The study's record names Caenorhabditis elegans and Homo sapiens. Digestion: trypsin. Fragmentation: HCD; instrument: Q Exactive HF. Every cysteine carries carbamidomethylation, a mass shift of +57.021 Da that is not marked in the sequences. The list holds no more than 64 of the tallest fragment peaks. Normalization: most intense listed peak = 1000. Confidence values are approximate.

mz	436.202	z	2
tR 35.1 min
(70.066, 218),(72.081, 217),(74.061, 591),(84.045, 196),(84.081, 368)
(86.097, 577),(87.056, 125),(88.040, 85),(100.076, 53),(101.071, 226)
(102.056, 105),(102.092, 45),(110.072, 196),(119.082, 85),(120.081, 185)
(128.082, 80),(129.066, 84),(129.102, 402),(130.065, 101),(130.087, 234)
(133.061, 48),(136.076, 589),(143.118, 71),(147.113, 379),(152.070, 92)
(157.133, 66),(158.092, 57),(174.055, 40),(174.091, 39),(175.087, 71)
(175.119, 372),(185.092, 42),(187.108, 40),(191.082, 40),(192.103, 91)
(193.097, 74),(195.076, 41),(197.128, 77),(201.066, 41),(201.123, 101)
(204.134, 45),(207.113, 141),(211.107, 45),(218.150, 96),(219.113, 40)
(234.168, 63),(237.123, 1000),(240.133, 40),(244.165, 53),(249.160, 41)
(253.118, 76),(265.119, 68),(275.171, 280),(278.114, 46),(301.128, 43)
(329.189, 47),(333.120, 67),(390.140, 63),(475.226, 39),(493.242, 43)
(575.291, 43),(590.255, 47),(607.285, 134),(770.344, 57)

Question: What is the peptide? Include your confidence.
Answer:
1. TYNW[Dioxidation]GAK, probable, 90%

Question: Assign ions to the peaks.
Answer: 74.061 (a1) | 84.081 (immonium K-NH3) | 87.056 (immonium N) | 129.102 (y1-H2O) | 130.087 (y1-NH3) | 136.076 (immonium Y) | 147.113 (y1) | 201.123 (y2-NH3) | 218.150 (y2) | 237.123 (a2) | 265.119 (b2) | 275.171 (y3) | 390.140 (internal-NW[Dioxidation]G) | 493.242 (y4) | 590.255 (y5-NH3) | 607.285 (y5) | 770.344 (y6)

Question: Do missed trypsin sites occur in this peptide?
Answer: None.